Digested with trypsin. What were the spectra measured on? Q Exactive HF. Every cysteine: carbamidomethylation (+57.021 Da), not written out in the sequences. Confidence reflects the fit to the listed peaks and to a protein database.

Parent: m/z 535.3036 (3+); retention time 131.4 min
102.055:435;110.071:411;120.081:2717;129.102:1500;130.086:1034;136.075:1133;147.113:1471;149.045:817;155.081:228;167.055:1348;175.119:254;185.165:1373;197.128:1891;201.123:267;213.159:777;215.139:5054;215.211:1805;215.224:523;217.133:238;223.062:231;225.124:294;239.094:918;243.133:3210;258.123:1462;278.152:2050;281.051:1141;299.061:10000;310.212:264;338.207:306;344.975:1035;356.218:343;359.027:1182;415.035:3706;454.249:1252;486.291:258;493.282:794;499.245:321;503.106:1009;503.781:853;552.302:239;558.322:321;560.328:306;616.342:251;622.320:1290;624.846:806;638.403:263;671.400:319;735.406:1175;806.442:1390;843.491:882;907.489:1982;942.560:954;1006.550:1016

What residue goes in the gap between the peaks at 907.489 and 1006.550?
Spacing 99.061 -> valine (V), residue mass 99.068.

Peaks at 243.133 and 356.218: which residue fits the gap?
The step is 113.085; leucine or isoleucine (L/I) has residue mass 113.084 and matches it.

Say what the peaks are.
* 147.113 = y1 +K
* 493.282 = y4 +AM[+15.9949]K
* 622.320 = y5 +E
* 735.406 = y6 +I
* 806.442 = y7 +A
* 907.489 = y8 +T
* 454.249 = y8^2
* 1006.550 = y9 +V
* 503.781 = y9^2
* 560.328 = y10^2 +I
* 624.846 = y11^2 +E
* 243.133 = b2 +EL
* 356.218 = b3 +I
* 129.102 = y1-H2O
* 130.086 = y1-NH3
* 558.322 = y5-CH4SO
* 843.491 = y8-CH4SO
* 942.560 = y9-CH4SO
* 225.124 = b2-H2O
* 338.207 = b3-H2O
* 102.055 = a1
* 215.139 = a2

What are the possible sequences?
1. ELIEIVTAIEAM[+15.9949]KK (99%)